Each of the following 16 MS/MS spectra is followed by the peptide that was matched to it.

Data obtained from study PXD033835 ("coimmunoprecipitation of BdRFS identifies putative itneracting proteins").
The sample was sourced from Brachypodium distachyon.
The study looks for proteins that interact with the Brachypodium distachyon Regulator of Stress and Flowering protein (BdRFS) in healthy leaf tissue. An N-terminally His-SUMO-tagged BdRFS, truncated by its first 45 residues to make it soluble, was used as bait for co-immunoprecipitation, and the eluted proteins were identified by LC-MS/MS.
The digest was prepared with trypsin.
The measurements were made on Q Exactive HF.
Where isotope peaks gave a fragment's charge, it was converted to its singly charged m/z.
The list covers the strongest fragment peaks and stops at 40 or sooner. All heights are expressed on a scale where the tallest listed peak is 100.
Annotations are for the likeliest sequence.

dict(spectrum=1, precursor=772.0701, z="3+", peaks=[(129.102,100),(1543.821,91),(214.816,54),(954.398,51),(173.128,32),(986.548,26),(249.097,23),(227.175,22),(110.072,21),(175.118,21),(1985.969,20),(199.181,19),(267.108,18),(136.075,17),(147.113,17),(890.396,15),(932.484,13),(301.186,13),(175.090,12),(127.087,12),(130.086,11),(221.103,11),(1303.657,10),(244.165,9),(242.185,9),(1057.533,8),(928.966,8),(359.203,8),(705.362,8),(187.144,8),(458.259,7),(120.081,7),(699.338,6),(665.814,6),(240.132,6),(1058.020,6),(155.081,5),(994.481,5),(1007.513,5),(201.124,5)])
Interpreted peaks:
  110.072 immonium H
  129.102 y1-H2O+
  130.086 y1-NH3+
  136.075 immonium Y
  147.113 y1+
  173.128 a2+
  201.124 b2+
  244.165 y2+
  301.186 y3+
  458.259 b4+
  699.338 b13-H2O++
  705.362 y19+++
  928.966 y17++
  986.548 y9+
  1007.513 b18++
  1057.533 y19++
  1985.969 y18+
Ranked matches:
  SLKEGDEVYGHISEKVLEGPK, probable, 90%
Modifications: none | Bond coverage: 7 of 20 | Neutral mass: 2313.188 Da

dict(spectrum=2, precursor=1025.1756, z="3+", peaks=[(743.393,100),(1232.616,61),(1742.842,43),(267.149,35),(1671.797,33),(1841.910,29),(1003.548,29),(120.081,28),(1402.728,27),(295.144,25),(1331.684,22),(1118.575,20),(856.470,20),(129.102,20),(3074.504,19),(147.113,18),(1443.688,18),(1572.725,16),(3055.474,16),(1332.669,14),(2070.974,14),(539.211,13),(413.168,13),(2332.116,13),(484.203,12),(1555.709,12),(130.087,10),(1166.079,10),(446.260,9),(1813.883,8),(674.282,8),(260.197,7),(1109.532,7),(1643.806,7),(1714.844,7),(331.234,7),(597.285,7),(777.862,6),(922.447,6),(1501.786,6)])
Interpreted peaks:
  120.081 immonium F
  129.102 y1-H2O+
  130.087 y1-NH3+
  147.113 y1+
  260.197 y2+
  267.149 a2+
  295.144 b2+
  331.234 y3+
  413.168 int(PAED)
  446.260 y4+
  484.203 int(PAEDA)
  539.211 b4+
  597.285 int(PAEDAI)
  743.393 y7+
  777.862 b12-H2O++
  856.470 y8+
  1003.548 y9+
  1109.532 b18++
  1118.575 y10+
  1166.079 b19++
  1232.616 y11+
  1331.684 y12+
  1402.728 y13+
  1443.688 b11+
  1501.786 y14+
  1555.709 b12-NH3+
  1572.725 b12+
  1643.806 a13+
  1671.797 b13+
  1714.844 a14+
  1742.842 b14+
  1841.910 b15+
  2070.974 b17+
Ranked matches:
  FFEDYKKNENKEVAVNDFLPAEDAIK, confident, 99%
Modifications: none | Bond coverage: 15 of 25 | Neutral mass: 3072.505 Da

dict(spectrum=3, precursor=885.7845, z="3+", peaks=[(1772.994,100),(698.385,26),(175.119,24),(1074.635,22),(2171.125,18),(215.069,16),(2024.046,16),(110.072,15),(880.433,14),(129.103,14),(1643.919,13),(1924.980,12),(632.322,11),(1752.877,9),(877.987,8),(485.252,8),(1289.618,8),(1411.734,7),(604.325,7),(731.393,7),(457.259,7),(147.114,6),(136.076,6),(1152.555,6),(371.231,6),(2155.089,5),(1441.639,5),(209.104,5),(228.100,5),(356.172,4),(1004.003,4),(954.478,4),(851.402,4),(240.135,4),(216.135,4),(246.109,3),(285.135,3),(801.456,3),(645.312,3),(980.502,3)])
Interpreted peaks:
  110.072 immonium H
  136.076 immonium Y
  175.119 y1+
  356.172 int(AHF)
  457.259 a4+
  485.252 b4+
  604.325 a5+
  632.322 b5+
  731.393 b6+
  801.456 y6+
  954.478 y16-NH3++
  1004.003 y17-NH3++
  1752.877 y14+
  1924.980 y16+
  2024.046 y17+
  2171.125 y18+
Ranked matches:
  LYAHFVTAPNPEWGRDEEVLRR, probable, 90%
Modifications: none | Bond coverage: 6 of 21 | Neutral mass: 2654.332 Da

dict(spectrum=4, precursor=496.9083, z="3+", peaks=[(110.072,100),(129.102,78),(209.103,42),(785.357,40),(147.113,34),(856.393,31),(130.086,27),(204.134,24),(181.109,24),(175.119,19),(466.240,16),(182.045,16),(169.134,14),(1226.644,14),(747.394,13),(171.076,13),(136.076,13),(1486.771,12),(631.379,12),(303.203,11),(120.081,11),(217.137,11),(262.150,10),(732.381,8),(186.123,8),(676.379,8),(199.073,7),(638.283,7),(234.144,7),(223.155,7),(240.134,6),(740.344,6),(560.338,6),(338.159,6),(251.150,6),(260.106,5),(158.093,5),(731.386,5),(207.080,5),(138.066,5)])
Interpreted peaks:
  110.072 immonium H
  129.102 y1-H2O+
  130.086 y1-NH3+
  147.113 y1+
  199.073 b2-CH4SO+
  676.379 y6+
  1226.644 y11+
Ranked matches:
  DM(+15.99)AERGHSLESIK, probable, 90%
Modifications: oxidation on M2 | Bond coverage: 3 of 12 | Neutral mass: 1487.703 Da

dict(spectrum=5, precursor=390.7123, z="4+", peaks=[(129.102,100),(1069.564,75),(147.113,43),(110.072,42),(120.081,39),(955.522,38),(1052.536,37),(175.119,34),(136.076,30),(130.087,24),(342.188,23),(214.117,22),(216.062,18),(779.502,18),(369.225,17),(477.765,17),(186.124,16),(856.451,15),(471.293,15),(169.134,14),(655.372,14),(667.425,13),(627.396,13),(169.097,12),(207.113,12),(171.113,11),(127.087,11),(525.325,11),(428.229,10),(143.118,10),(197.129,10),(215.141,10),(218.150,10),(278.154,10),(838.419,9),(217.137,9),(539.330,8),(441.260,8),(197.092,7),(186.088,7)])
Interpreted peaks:
  120.081 immonium F
  129.102 y1-H2O+
  130.087 y1-NH3+
  147.113 y1+
  278.154 b5++
  342.188 b3+
  441.260 b4+
  471.293 y5+
Ranked matches:
  RGQVNSFGDKPGGLK, probable, 90%
Modifications: none | Bond coverage: 5 of 14 | Neutral mass: 1558.820 Da

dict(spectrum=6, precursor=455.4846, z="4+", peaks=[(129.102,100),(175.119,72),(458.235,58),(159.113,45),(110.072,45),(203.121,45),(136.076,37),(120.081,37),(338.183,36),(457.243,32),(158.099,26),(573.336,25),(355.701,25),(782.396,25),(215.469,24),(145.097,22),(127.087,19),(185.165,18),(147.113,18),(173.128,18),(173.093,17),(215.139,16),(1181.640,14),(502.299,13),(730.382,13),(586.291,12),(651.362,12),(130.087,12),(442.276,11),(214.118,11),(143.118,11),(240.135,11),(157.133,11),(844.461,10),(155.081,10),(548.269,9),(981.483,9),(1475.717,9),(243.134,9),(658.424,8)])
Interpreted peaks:
  120.081 immonium F
  175.119 y1+
  203.121 a2+
  458.235 y4+
  586.291 y5+
  730.382 b6+
  1475.717 y12+
Ranked matches:
  MVIEKENNFKQPGER, probable, 90%
Modifications: none | Bond coverage: 5 of 14 | Neutral mass: 1817.909 Da

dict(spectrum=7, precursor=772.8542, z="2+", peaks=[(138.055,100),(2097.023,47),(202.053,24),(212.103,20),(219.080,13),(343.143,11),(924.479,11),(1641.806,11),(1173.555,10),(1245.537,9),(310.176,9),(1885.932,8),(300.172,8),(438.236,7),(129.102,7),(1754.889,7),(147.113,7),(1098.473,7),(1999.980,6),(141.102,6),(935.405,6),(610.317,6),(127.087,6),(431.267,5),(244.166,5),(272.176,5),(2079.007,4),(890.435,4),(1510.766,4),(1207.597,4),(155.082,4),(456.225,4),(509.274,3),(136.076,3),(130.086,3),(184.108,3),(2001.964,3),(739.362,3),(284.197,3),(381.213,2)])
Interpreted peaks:
  136.076 immonium Y
  272.176 a2+
  300.172 b2+
  935.405 y8+
  1098.473 y9+
  1245.537 y10+
Ranked matches:
  IWFYGDDDTKER, probable, 90%
Modifications: none | Bond coverage: 3 of 11 | Neutral mass: 1543.694 Da

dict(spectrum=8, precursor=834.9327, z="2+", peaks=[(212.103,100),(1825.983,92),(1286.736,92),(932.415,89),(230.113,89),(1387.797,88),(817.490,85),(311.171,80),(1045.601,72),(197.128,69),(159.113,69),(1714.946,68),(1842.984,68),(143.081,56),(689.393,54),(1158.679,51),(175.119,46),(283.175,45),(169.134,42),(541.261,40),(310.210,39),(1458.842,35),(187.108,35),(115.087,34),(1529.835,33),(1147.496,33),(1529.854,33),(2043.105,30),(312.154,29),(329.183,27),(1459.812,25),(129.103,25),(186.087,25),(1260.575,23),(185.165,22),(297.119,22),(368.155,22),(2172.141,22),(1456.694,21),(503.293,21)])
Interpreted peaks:
  129.103 y1-H2O+
  185.165 a2+
  187.108 y2-NH3+
  310.210 b3+
  932.415 y8+
  1147.496 y10+
  1260.575 y11+
  1456.694 y13+
Ranked matches:
  IVPVLSQPDDSWQGK, probable, 90%
Modifications: none | Bond coverage: 5 of 14 | Neutral mass: 1667.851 Da

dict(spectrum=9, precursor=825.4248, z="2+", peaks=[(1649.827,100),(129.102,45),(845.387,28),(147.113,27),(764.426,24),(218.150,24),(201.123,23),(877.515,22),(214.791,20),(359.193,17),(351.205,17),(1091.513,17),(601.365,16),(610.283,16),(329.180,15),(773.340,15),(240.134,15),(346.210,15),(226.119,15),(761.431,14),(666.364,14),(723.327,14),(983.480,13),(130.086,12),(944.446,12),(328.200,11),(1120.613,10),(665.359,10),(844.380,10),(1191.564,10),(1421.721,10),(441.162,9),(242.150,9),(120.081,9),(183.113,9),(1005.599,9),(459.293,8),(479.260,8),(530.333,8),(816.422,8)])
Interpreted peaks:
  129.102 y1-H2O+
  130.086 y1-NH3+
  147.113 y1+
  201.123 a2+
  218.150 y2+
  328.200 y3-H2O+
  329.180 y3-NH3+
  346.210 y3+
  441.162 b4-H2O+
  459.293 y4+
  530.333 y5+
  601.365 y6+
  764.426 y7+
  773.340 b7+
  816.422 p-H2O++
  877.515 y8+
  1005.599 y9+
  1191.564 b11+
  1421.721 y13+
Ranked matches:
  EVDDADKLYAAIQAK, confident, 99%
Modifications: none | Bond coverage: 10 of 14 | Neutral mass: 1648.835 Da

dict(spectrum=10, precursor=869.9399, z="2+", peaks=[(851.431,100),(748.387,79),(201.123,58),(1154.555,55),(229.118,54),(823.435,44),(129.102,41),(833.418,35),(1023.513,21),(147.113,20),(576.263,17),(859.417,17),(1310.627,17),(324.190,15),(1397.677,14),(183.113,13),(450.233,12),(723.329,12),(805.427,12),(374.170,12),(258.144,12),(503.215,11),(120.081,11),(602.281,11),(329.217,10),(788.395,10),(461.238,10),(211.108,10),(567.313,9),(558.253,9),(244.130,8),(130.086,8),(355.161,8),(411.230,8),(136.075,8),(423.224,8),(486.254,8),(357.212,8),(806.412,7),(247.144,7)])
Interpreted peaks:
  120.081 immonium F
  129.102 y1-H2O+
  130.086 y1-NH3+
  147.113 y1+
  201.123 a2+
  211.108 b2-H2O+
  229.118 b2+
  244.130 int(SGV)
  258.144 int(LSG)
  324.190 b3-H2O+
  357.212 y3-H2O+
  374.170 int(PFE)
  486.254 b5+
  503.215 int(PFEE)
  567.313 b6-H2O+
  602.281 int(PFEEV)
  748.387 y6+
  859.417 y7-NH3+
  1023.513 y8+
  1154.555 y9+
  1397.677 y12+
Ranked matches:
  EVLSGVMFQPFEEVK, confident, 99%
Modifications: none | Bond coverage: 7 of 14 | Neutral mass: 1737.865 Da

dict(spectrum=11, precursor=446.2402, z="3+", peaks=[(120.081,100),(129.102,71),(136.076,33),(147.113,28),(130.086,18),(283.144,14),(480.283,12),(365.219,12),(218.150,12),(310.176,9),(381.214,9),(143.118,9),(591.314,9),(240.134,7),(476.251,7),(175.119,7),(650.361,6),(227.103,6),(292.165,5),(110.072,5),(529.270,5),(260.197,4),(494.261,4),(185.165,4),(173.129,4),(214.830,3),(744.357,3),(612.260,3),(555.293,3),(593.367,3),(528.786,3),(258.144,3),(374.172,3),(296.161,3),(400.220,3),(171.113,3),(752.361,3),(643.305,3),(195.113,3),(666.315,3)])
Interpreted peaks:
  129.102 y1-H2O+
  130.086 y1-NH3+
  136.076 immonium Y
  147.113 y1+
  240.134 b2-H2O+
  258.144 b2+
  292.165 y2-H2O+
  310.176 y2+
  381.214 y3+
  400.220 b4+
  480.283 y4+
  593.367 y5+
  643.305 b6+
  744.357 b7+
Ranked matches:
  KEAAENTLVAYK, confident, 99%
Modifications: none | Bond coverage: 8 of 11 | Neutral mass: 1335.699 Da

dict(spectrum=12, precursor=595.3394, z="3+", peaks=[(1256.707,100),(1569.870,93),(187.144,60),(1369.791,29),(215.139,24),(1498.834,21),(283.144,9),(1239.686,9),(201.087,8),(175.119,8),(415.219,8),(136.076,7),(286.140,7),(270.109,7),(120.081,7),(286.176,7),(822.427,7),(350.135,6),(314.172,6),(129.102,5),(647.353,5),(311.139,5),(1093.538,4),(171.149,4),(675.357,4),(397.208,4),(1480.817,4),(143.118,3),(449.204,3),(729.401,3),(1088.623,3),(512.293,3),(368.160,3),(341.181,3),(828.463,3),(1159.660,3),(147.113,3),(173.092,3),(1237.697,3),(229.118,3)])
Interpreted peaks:
  173.092 int(AE-CO)
  175.119 y1+
  187.144 a2+
  201.087 int(AE)
  215.139 b2+
  286.176 b3+
  314.172 int(LAE)
  397.208 b4-H2O+
  415.219 b4+
  729.401 y7-NH3+
  828.463 y8-NH3+
  1088.623 y11+
  1159.660 y12+
  1239.686 y13-NH3+
  1256.707 y13+
  1369.791 y14+
  1480.817 y15-H2O+
  1498.834 y15+
  1569.870 y16+
Ranked matches:
  TLAELPAGSVVGSASLRR, probable, 90%
Modifications: none | Bond coverage: 7 of 17 | Neutral mass: 1782.996 Da

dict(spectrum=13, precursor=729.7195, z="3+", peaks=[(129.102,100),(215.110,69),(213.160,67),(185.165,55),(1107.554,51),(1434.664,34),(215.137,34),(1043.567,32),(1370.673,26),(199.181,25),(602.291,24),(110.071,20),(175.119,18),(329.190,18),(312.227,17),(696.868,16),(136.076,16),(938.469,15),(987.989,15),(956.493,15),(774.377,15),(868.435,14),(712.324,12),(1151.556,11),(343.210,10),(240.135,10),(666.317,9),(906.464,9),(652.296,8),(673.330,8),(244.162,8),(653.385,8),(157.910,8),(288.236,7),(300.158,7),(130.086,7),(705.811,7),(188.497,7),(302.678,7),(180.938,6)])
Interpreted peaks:
  110.071 immonium H
  175.119 y1+
  185.165 a2+
  213.160 b2+
  300.158 int(VAE)
  312.227 b3+
  774.377 y12++
  906.464 y15-CH4SO++
  938.469 y15++
  987.989 y16++
  1107.554 y8+
  1370.673 y11-CH4SO+
  1434.664 y11+
Ranked matches:
  IVVAEKLPDDHRHQNLM(+15.99)R, probable, 90%
Modifications: oxidation on M17 | Bond coverage: 6 of 17 | Neutral mass: 2186.137 Da

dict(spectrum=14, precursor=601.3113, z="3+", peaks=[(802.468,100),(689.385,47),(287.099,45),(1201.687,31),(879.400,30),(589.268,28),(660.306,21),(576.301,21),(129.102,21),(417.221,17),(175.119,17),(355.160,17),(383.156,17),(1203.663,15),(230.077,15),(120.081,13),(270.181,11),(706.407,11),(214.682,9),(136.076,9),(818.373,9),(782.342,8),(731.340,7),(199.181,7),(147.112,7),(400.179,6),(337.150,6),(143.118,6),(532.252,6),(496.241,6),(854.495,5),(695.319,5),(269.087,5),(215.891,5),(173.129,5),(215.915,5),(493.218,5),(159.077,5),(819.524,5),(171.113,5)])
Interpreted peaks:
  129.102 a2+
  175.119 y1+
  270.181 b3+
  493.218 y4+
  695.319 y6+
  782.342 y7+
  879.400 y8+
Ranked matches:
  VGLIGLGQNAPSTTSAC(+57.02)R, probable, 90%
Modifications: carbamidomethylation on C17 | Bond coverage: 6 of 17 | Neutral mass: 1800.912 Da

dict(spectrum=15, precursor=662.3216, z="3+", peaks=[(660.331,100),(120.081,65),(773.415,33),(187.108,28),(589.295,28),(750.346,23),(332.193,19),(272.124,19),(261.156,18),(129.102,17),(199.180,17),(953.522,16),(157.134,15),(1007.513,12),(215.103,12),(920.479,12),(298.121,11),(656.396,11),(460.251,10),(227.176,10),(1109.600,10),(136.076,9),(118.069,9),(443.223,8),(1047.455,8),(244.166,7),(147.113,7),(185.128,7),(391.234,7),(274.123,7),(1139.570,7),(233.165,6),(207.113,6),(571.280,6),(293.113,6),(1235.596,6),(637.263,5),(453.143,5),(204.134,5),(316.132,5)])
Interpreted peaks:
  120.081 immonium F
  129.102 y1-H2O+
  136.076 immonium Y
  147.113 y1+
  157.134 int(IA-CO)
  185.128 int(IA)
  187.108 y2-NH3+
  199.180 a2+
  204.134 y2+
  227.176 b2+
  261.156 y3+
  293.113 int(YE)
  298.121 int(PMS-H2O)
  316.132 int(PMS)
  332.193 y4+
  443.223 y5-NH3+
  453.143 int(YEC(+57.02))
  460.251 y5+
  571.280 y6-H2O+
  589.295 y6+
  660.331 y7+
  750.346 b6+
  773.415 y8+
  920.479 y9+
  1007.513 y10+
  1047.455 b9-H2O+
Ranked matches:
  LLYEC(+57.02)APMSFIAEQAGGK, confident, 99%
Modifications: carbamidomethylation on C5 | Bond coverage: 12 of 17 | Neutral mass: 1983.943 Da

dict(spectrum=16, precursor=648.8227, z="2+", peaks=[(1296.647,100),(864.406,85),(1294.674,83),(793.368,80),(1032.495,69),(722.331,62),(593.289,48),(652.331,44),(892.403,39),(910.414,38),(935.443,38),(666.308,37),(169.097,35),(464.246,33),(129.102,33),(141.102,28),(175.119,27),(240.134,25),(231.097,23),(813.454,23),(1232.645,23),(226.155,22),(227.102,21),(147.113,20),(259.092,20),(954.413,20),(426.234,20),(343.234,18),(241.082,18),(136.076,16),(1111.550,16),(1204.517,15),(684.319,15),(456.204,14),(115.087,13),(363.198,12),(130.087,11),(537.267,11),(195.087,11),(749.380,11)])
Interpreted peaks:
  115.087 a2+
  129.102 y1-H2O+
  130.087 y1-NH3+
  147.113 y1+
  343.234 y3+
  813.454 y7+
  954.413 b9+
  1296.647 p+
Ranked matches:
  AAM(+15.99)GHPEPFPVK, probable, 90%
Modifications: oxidation on M3 | Bond coverage: 3 of 11 | Neutral mass: 1295.631 Da